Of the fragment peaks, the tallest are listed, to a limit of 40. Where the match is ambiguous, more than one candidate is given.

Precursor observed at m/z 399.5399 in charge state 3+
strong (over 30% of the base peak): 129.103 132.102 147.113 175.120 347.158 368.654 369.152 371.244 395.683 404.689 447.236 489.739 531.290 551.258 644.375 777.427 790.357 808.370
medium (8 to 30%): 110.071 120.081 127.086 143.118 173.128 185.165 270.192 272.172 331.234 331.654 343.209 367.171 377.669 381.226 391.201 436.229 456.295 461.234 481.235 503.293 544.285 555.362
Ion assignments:
y1 132.102
b4 551.258
b7 808.370
b7^2+ 404.689
b8^2+ 461.234
b9^2+ 489.739
b5-H2O^2+ 331.654
b6-H2O^2+ 367.171
b7-H2O 790.357
b7-H2O^2+ 395.683
b9-NH3^2+ 481.235
imm H 110.071
Best hit: EHRQEAGLGSL
Conf.: very high, 98%
Formula: C49H81N17O18
Mass error: +2.8 ppm
Backbone bonds with an ion: 5 of 10
Cleavage: one end was not made by the enzyme
Residues the ladder does not order: E1-Q4, E5-G7

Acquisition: Protease for the digest: trypsin. For these measurements the instrument was Orbitrap Fusion Lumos and fragmentation was done by HCD.